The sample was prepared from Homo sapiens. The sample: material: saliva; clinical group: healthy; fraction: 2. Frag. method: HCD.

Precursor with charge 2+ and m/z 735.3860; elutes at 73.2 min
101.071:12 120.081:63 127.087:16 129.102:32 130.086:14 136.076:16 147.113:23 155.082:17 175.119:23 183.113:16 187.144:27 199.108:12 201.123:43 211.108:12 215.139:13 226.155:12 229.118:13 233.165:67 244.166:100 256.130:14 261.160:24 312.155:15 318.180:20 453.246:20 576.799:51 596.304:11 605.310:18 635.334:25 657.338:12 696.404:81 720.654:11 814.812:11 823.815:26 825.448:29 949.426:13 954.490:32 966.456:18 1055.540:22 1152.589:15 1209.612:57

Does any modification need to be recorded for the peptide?
None.

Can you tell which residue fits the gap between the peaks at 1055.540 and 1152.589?
The observed gap, 97.049, agrees with the residue mass of proline (P), 97.053.

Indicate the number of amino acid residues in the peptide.
Number of residues: 13.

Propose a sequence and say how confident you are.
IFGPTEEPQNIPK
Probability: 0.99

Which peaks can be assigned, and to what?
imm. Q = 101.071, imm. F = 120.081, GP-CO internal = 127.087, y1-H2O+ = 129.102, y1-NH3+ = 130.086, y1+ = 147.113, GP internal = 155.082, PT internal = 199.108, y2-H2O+ = 226.155, a2+ = 233.165, y2+ = 244.166, GPT internal = 256.130, b2+ = 261.160, b3+ = 318.180, PQNI internal = 453.246, y10++ = 576.799, y11-H2O++ = 596.304, y11++ = 605.310, y6+ = 696.404, y7+ = 825.448, y8+ = 954.490, y9+ = 1055.540, y10+ = 1152.589, y11+ = 1209.612

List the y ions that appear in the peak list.
y1, y2, y6, y7, y8, y9, y10 and y11.